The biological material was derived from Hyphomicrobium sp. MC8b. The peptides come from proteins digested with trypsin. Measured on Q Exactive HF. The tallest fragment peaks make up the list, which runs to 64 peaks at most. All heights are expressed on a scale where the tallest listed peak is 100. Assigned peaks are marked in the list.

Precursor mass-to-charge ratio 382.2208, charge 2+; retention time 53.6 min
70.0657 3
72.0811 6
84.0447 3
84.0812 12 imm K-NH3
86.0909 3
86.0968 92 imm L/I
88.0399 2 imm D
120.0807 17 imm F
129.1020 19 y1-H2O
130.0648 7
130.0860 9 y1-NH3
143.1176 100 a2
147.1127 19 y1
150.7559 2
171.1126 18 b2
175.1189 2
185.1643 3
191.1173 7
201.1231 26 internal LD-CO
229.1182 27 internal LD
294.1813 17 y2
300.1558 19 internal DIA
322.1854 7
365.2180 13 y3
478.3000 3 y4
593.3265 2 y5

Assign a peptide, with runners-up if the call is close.
GLDIAFK
Conf.: very strong, 99%

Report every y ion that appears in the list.
y1, y2, y3, y4 and y5.

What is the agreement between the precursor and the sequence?
The m/z should be 382.2211 in theory, so the error is -0.7 ppm.